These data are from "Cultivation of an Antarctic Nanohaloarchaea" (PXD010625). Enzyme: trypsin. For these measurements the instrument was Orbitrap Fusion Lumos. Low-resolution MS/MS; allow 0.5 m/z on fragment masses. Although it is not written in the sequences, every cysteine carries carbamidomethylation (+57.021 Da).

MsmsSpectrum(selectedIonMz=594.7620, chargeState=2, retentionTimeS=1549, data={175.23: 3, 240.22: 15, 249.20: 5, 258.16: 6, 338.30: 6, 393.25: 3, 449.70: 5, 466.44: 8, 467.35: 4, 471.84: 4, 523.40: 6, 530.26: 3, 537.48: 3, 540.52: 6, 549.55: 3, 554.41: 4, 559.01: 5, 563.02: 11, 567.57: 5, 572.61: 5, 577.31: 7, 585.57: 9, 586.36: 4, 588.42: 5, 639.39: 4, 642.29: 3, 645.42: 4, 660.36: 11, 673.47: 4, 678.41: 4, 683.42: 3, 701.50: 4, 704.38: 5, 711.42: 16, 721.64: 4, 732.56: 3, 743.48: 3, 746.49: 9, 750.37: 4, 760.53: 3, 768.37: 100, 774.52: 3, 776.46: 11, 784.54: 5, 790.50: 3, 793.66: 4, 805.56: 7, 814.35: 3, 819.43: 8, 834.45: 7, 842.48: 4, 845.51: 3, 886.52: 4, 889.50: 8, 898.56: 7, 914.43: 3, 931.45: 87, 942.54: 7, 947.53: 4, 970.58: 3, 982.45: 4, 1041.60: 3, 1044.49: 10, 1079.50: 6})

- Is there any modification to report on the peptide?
  None.

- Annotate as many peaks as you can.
  175.23 -> y1 +R; 338.30 -> y2 +Y; 711.42 -> y5 +DEE; 768.37 -> y6 +G; 931.45 -> y7 +Y; 466.44 -> y7^2; 1044.49 -> y8 +L; 258.16 -> b3 +GSL; 750.37 -> y6-18; 914.43 -> y7-17; 240.22 -> b3-18; 704.38 -> b7-18; 393.25 -> a4; 585.57 -> parent-18^2

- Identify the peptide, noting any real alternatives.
  GSLYGDEEYR
P(correct): 0.99

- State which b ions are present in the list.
  b3.

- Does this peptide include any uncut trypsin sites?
  None were missed.

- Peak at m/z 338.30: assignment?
  Ion y2 is the peak at m/z 338.30: the last 2 residues (YR), charge 1+.

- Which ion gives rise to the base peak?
  m/z 768.37 is due to y6, that is, the last 6 residues (GDEEYR), charge 1+.